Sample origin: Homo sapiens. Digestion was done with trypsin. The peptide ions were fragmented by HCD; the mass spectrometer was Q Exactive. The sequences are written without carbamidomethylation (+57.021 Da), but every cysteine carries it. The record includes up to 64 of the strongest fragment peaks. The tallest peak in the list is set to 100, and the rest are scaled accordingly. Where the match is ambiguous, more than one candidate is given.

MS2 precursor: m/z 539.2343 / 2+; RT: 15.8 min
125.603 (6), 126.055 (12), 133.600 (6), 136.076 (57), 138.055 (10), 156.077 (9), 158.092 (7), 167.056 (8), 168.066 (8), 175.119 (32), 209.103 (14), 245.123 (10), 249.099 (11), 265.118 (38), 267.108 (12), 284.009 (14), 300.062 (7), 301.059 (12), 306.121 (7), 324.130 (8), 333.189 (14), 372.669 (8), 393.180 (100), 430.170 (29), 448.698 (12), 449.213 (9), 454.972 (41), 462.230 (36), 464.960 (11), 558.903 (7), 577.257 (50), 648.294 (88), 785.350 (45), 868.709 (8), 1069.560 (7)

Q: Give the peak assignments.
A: immonium Y 136.076 | y1-NH3 158.092 | y1 175.119 | int(HA) 209.103 | y2-NH3 245.123 | int(EH-H2O) 249.099 | a2 265.118 | int(EH) 267.108 | int(HAD) 324.130 | y3 333.189 | y7++ 393.180 | b3 430.170 | y8-H2O++ 448.698 | y4 462.230 | y5 577.257 | y6 648.294 | y7 785.350

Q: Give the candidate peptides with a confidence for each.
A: YEHADEASR
Est. probability: 99%

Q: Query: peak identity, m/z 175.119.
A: mz=175.119; ion=y1; description=the last residue (R), charge 1+

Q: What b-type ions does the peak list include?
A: b3.